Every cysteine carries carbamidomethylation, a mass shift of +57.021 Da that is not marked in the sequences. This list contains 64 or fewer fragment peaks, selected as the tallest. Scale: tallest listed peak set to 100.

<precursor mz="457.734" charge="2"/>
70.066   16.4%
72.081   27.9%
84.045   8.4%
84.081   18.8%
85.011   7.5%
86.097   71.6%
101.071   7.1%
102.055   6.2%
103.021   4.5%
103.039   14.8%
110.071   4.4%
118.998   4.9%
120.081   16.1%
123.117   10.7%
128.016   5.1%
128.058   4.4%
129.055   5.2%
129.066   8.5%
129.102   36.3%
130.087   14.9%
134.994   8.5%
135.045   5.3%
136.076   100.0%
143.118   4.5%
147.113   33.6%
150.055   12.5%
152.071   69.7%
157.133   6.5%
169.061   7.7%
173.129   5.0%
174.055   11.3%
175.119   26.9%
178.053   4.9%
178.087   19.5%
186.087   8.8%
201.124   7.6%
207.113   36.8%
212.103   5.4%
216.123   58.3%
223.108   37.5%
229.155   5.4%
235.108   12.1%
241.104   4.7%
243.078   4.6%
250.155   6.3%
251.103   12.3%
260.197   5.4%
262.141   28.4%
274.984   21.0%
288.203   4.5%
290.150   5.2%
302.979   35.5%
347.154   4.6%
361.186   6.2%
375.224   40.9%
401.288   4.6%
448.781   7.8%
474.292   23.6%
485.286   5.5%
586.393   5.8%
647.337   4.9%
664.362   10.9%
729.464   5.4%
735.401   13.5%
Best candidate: YNYVIDK [95%]
PTMs: none
Chemical formula: C43H63N9O13
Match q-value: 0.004
Protein match: Glucose-signaling factor 2 (GSF2, Q04697)
Position in protein: 264-270
Taxon: Saccharomyces cerevisiae
Peak assignments: 147.11 y1; 262.14 y2; 375.22 y3; 474.29 y4; 129.10 y1-H2O; 130.09 y1-NH3; 72.08 immonium V; 84.08 immonium K-NH3; 86.10 immonium L/I; 136.08 immonium Y

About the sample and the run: Species listed for the study: Chlamydomonas reinhardtii and Saccharomyces cerevisiae. Recorded for this sample: material: cell lysate; medium: full medium with 2% glucose; extract: GFP-Trap co-immunoprecipitation, on-bead tryptic digest. Digestion protease: trypsin. Which instrument? Q Exactive HF. Fragments with a clear isotope pattern were recalculated as singly charged ions.